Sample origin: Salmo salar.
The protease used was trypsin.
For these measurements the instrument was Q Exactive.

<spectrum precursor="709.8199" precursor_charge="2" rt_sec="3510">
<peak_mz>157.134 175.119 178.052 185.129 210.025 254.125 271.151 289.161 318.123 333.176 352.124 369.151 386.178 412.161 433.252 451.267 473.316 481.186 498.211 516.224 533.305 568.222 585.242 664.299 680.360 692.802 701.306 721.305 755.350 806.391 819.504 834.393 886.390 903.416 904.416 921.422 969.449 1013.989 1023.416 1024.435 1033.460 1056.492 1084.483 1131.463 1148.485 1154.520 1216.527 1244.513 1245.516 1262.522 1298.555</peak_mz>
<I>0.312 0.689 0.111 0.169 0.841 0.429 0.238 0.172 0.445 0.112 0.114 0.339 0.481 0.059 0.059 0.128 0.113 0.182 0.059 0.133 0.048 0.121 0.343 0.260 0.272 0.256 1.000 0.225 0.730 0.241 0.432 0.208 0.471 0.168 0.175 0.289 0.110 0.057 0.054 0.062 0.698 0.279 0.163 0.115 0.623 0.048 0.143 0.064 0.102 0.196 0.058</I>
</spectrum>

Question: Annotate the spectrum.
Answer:
ion	m/z
prec-NH3^2	701.306
y6	755.350
y8	1033.460
y1	175.119
y9	1148.485
b3	386.178
y7	886.390
y2-NH3	318.123
b2-NH3	254.125
y4	585.242
b3-NH3	369.151
b8	921.422
a9	1056.492
a7	806.391
b2	271.151
b6	721.305
b7	834.393
y3-NH3	481.186
b8-H2O M+1	904.416
b8-H2O	903.416
b9	1084.483
a10	1216.527
b4-NH3	516.224
y4-NH3	568.222
y9-NH3	1131.463
b10	1244.513
y3	498.211

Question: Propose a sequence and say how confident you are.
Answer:
1. NRDFMGLSYC(+57.02)R [near certain, 99%]

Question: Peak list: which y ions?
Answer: y1, y3, y4, y6, y7, y8 and y9.